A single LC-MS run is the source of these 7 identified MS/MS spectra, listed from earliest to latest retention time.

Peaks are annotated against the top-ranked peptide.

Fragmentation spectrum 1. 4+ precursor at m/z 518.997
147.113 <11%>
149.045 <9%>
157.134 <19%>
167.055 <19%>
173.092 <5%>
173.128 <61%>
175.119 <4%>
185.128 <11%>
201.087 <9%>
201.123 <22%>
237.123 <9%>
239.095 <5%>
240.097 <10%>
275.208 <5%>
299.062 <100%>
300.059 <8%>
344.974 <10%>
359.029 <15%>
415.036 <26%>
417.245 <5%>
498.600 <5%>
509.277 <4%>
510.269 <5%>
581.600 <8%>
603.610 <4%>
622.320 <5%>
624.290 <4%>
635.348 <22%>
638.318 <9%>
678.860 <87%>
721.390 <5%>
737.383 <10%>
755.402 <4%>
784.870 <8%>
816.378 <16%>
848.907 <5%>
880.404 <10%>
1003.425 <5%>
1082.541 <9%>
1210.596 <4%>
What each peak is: 147.11 y1, 275.21 y2, 509.28 y4, 638.32 y5, 737.38 y6, 816.38 y13 2+, 880.40 y14 2+, 185.13 b2, 157.13 a2
Proposed sequence: LAEQAERYDEMVESM[Oxidation]KK - highly likely, 90%; alternatively LAEQAERYDEM[Oxidation]VESMKK - less likely, 5%
Same sequence; the site is what is uncertain.
Calculated mass: 2071.9554 Da | Share of listed intensity explained: 16% | Bond coverage: 8 of 16 | Stretches of unproven order: L1-A2, A5-M11, S14-M15

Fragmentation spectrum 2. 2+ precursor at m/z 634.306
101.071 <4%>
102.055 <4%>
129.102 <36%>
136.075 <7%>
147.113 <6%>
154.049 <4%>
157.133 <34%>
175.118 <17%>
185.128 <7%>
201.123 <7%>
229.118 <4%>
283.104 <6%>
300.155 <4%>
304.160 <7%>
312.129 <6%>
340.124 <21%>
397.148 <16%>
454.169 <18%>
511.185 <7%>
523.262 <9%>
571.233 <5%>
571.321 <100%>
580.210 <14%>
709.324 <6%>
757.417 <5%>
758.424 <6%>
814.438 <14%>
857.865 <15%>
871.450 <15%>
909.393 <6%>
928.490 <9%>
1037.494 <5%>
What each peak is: 175.12 y1, 304.16 y2, 571.32 y5, 757.42 y7, 814.44 y8, 871.45 y9, 928.49 y10, 283.10 b4, 340.12 b5, 397.15 b6, 454.17 b7, 511.19 b8, 580.21 b9-H2O, 312.13 a5, 300.16 int GIE, 101.07 Q immonium, 102.06 E immonium
Proposed sequence: [Gln->pyro-Glu]-QGGGGGGGSVPGIER - almost certain, 99%
Calculated mass: 1266.5953 Da | Share of listed intensity explained: 63% | Bond coverage: 8 of 14 | Organism: Homo sapiens | Stretches of unproven order: Q1-G4, S9-V10, P11-I13

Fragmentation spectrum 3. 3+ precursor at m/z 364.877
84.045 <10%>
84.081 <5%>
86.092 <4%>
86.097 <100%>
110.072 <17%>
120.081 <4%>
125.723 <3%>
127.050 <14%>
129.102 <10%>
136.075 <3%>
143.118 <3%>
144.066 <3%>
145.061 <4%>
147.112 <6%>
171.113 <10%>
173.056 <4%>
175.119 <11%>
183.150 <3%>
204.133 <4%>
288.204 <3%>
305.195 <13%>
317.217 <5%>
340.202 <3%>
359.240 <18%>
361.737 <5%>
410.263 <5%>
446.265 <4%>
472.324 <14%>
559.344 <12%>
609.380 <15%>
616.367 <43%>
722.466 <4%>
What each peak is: 175.12 y1, 288.20 y2, 359.24 y3, 472.32 y4, 609.38 y5, 305.20 y5 2+, 722.47 y6, 361.74 y6 2+, 410.26 y7 2+, 173.06 b2, 145.06 a2, 86.10 L/I immonium, 110.07 H immonium
Proposed sequence: GDTPLHIAIR - almost certain, 99%
Calculated mass: 1091.6087 Da | Share of listed intensity explained: 59% | Bond coverage: 8 of 9 | Organism: Homo sapiens | Stretches of unproven order: G1-D2

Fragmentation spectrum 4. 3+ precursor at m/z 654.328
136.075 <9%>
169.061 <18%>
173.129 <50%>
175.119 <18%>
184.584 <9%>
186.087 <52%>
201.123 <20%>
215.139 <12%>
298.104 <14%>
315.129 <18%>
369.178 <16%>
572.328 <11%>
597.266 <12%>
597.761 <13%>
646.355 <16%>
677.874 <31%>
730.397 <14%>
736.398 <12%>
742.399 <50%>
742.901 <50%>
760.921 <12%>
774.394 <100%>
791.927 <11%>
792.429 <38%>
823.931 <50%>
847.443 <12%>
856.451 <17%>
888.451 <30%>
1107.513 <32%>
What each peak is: 175.12 y1, 646.36 y6, 572.33 y10 2+, 774.39 y13 2+, 823.93 y14 2+, 888.45 y15 2+, 186.09 b2, 315.13 b3, 856.45 y8-H2O, 742.40 y13-CH4SO 2+, 791.93 y14-CH4SO 2+, 169.06 b2-NH3, 298.10 b3-NH3, 173.13 int SI-CO, 201.12 int SI, 742.90 y13-CH4SO 2+ iso1
Proposed sequence: ANEVEQM[Oxidation]IRDLEASIAR - highly likely, 90%
Calculated mass: 1959.9684 Da | Share of listed intensity explained: 70% | Bond coverage: 6 of 16 | Stretches of unproven order: A1-N2, E5-M7, I8-L11, E12-A16

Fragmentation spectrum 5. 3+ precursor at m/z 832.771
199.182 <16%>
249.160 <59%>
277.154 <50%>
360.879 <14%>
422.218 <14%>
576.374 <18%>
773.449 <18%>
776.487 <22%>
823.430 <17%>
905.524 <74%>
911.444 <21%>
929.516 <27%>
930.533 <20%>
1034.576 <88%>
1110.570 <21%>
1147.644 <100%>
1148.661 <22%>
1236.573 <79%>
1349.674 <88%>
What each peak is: 576.37 y5, 776.49 y7, 905.52 y8, 1034.58 y9, 1147.64 y10, 1236.57 b11, 1349.67 b12, 911.44 b16 2+
Proposed sequence: KTSQIGESFEEILEETVISTKK - highly likely, 90%
Calculated mass: 2495.3007 Da | Share of listed intensity explained: 64% | Bond coverage: 7 of 21 | Organism: Homo sapiens | Stretches of unproven order: K1-E11, I18-K22

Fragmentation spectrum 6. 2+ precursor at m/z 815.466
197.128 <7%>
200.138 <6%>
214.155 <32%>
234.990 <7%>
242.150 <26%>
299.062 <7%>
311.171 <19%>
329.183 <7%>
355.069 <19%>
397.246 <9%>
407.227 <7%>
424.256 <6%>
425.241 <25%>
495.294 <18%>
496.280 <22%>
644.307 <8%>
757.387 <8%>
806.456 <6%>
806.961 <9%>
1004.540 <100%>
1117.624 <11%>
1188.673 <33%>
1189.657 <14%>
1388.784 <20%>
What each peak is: 1004.54 y9, 1117.62 y10, 1188.67 y11, 1388.78 y13, 242.15 b2, 329.18 b3, 311.17 b3-H2O, 424.26 b4-H2O, 425.24 b4-NH3, 495.29 b5-H2O, 496.28 b5-NH3, 214.16 a2, 806.46 precursor-H2O 2+, 806.96 precursor-NH3 2+, 644.31 int PQEFAA
Proposed sequence: QLSIALPQEFAALTK - highly likely, 90%
Calculated mass: 1628.9138 Da | Share of listed intensity explained: 80% | Bond coverage: 5 of 14 | Stretches of unproven order: Q1-L2, P7-K15

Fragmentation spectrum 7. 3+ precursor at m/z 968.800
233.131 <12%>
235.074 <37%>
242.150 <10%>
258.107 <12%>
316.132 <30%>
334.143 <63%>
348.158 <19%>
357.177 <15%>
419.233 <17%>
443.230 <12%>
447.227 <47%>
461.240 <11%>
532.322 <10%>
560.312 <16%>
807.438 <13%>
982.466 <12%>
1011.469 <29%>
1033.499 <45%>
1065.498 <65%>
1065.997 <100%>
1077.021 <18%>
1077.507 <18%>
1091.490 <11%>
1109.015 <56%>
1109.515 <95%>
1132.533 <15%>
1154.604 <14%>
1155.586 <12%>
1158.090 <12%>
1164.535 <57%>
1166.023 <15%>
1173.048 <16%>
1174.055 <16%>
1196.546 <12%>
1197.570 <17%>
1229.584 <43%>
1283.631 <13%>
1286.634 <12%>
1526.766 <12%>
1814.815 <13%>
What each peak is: 807.44 y6, 1283.63 y10, 1814.82 y14, 1065.50 y17 2+, 1109.02 y18 2+, 1173.05 y19 2+, 1229.58 y20 2+, 334.14 b3, 447.23 b4, 560.31 b5, 532.32 y4-H2O, 1033.50 y17-CH4SO 2+, 1077.02 y18-CH4SO 2+, 1164.54 y19-NH3 2+, 316.13 b3-H2O, 419.23 a4, 235.07 int SM[Oxidation], 242.15 int LQ, 258.11 int QE, 348.16 int SM[Oxidation]I, 461.24 int SM[Oxidation]IL, 1066.00 y17 2+ iso1, 1109.52 y18 2+ iso1
Proposed sequence: VSM[Oxidation]ILQSPAFC[Carbamidomethyl]EELESM[Oxidation]IQEQFKK - highly likely, 90%
Calculated mass: 2903.3755 Da | Share of listed intensity explained: 76% | Bond coverage: 8 of 23 | Stretches of unproven order: V1-M3, P8-F10, C11-L14, E15-I18, Q19-K24

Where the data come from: The study's record names Homo sapiens and Mus musculus. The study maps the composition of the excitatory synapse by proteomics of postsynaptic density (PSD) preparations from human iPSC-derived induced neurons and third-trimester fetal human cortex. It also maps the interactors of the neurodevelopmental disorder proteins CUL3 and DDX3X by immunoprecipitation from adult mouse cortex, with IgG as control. PSD fractionation (sucrose/Triton/deoxycholate) or antibody immunoprecipitation from cortex lysate; SDS-PAGE, gel slices trypsin-digested, peptides extracted, stage-tip desalting; nanoLC (EASY-nLC1200) on Q Exactive Plus Orbitrap. Sample conditions: material: fetal cortex; time: third trimester; extract: postsynaptic density fraction. Cleaved with trypsin. The fragments were produced by HCD.